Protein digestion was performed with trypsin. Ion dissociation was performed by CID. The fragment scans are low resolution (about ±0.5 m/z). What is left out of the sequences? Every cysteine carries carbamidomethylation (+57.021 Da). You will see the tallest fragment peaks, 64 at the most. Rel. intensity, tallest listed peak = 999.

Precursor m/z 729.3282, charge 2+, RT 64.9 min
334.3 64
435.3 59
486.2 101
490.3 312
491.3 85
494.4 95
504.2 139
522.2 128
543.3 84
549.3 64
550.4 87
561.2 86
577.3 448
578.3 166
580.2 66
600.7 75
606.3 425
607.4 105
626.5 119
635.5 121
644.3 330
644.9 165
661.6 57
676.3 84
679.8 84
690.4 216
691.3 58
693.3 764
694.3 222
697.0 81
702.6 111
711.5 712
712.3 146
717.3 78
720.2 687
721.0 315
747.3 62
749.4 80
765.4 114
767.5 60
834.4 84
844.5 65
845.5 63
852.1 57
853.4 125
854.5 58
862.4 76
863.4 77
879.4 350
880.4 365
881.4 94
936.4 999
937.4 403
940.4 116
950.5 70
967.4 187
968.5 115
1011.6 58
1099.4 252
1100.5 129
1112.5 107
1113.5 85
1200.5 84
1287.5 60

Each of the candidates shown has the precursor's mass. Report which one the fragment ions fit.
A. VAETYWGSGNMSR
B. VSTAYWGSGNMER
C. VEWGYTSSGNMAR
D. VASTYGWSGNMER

Candidate D. The matched b and y ions number 4 for A, 11 for B, 5 for C and 16 for D.

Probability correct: 0.99
Interpreted peaks: 435.3 is y3, 549.3 is y4, 606.3 is y5, 693.3 is y6, 879.4 is y7, 936.4 is y8, 1099.4 is y9, 550.4 is y9(2+), 1200.5 is y10, 600.7 is y10(2+), 1287.5 is y11, 644.3 is y11(2+), 679.8 is y12(2+), 522.2 is b5, 765.4 is b7, 676.3 is y6-NH3, 862.4 is y7-NH3, 504.2 is b5-H2O, 561.2 is b6-H2O, 747.3 is b7-H2O, 834.4 is b8-H2O, 494.4 is a5, 720.2 is prec-H2O(2+), 607.4 is y5 isotope, 694.3 is y6 isotope, 937.4 is y8 isotope, 1100.5 is y9 isotope